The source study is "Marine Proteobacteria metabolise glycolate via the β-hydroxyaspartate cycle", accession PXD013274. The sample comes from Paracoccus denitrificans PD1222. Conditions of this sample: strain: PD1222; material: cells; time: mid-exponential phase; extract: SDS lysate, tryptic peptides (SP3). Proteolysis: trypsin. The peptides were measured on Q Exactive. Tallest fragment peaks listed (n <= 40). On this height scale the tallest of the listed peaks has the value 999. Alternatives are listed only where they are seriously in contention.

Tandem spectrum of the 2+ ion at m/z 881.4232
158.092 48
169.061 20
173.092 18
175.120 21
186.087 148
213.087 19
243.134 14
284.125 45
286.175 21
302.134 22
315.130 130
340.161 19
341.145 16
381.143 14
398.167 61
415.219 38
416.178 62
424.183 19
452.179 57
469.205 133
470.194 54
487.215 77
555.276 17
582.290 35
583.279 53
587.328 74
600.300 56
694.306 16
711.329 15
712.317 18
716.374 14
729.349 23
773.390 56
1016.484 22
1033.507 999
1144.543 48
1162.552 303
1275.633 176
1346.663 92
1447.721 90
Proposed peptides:
1. NAETALEPYGEGAGNLR: high
Theoretical neutral mass: 1760.8329 Da
Precursor error: -0.6 ppm
Explained intensity: 94%
Bonds covered: 10 of 16
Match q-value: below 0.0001
Organism: Paracoccus denitrificans
Measured neutral mass: 1760.832 Da
Peaks accounted for: y1 = 175.120, y6 = 587.328, y7 = 716.374, y8 = 773.390, y10 = 1033.507, y11 = 1162.552, y12 = 1275.633, y13 = 1346.663, y14 = 1447.721, b2 = 186.087, b3 = 315.130, b4 = 416.178, b5 = 487.215, b6 = 600.300, b7 = 729.349, y10-NH3 = 1016.484, y11-H2O = 1144.543, b2-NH3 = 169.061, b4-H2O = 398.167, b5-H2O = 469.205, b5-NH3 = 470.194, b6-H2O = 582.290, b6-NH3 = 583.279, b7-H2O = 711.329, b7-NH3 = 712.317, a2 = 158.092, int TA = 173.092, int LE = 243.134, int AET-H2O = 284.125, int TAL = 286.175, int AET = 302.134, int ETAL = 415.219